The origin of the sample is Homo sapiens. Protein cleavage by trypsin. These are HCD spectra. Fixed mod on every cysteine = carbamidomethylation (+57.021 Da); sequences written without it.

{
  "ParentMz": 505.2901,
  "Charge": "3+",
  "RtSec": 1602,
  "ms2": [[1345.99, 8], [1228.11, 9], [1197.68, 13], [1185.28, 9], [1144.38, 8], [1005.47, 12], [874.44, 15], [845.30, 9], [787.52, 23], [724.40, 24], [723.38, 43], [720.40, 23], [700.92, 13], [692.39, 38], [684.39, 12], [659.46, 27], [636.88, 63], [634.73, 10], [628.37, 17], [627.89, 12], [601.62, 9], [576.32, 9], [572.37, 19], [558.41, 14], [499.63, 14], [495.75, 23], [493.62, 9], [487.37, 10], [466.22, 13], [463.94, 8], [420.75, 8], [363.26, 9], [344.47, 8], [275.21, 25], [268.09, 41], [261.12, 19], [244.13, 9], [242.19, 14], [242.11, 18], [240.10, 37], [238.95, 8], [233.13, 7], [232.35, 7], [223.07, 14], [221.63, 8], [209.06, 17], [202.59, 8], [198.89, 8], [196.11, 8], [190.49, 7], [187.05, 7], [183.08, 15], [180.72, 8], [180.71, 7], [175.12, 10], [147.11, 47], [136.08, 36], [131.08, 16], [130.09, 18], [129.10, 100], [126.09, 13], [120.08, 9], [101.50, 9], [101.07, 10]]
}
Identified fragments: 147.11 (y1), 275.21 (y2), 487.37 (y4), 558.41 (y5), 659.46 (y6), 787.52 (y7), 572.37 (y10++), 636.88 (y11++), 700.92 (y12++), 242.11 (b2), 684.39 (b12++), 129.10 (y1-H2O), 130.09 (y1-NH3), 627.89 (y11-H2O++), 628.37 (y11-NH3++), 692.39 (y12-NH3++), 499.63 (parent-NH3+++), 101.07 (imm Q)
Rank 1: [Acetyl]-AQEDKLQTAVLKK [99%]
Modified residues: acetylation on the N-terminus; Chemical formula: C66H116N18O22; Monoisotopic mass: 1512.8512 Da; Mass error: -1.8 ppm; Share of listed intensity explained: 43%; Bonds covered: 9 of 12; Protein match: Caldesmon (CALD1, Q05682); Residues: 423-435; Order not fixed by the main ion series: D4-L6, V10-L11